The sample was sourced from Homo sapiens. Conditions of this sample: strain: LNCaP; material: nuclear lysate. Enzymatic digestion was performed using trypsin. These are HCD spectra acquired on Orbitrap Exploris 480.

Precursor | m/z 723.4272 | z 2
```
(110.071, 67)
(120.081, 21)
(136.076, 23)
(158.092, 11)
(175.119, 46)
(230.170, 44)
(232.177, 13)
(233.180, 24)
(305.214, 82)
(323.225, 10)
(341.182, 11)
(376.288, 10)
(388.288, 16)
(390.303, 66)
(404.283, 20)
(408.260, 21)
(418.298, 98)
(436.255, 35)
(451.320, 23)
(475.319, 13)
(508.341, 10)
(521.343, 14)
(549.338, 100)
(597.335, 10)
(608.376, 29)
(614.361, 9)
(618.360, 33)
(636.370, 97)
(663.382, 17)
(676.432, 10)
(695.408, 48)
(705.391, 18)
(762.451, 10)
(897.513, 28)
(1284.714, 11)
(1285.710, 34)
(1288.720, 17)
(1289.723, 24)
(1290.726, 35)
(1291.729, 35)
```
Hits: {"(tmtpro)-MLPSVPATAVR": 0.85, "(tmtpro)-MLSPVPATAVR": 0.05}
Modified residues: a TMTpro tag on the N-terminus
Elemental formula: C58[13C]7H113N15[15N]2O17S
Theoretical neutral mass: 1444.8397 Da
Share of listed intensity explained: 29%
Bonds covered: 4 of 10
Protein match: Zinc finger MYM-type protein 4 (ZMYM4, Q5VZL5)
Location: 328-338
Precursor neutral mass: 1444.840 Da
Residues the ladder does not order: P3-V5, P6-V10
Peak labels (top candidate): 158.092 y1-NH3; 175.119 y1; 305.214 tag ion; 341.182 PATA internal; 408.260 a1; 436.255 b1; 521.343 a2; 549.338 b2; 597.335 y6-NH3; 614.361 y6; 897.513 y9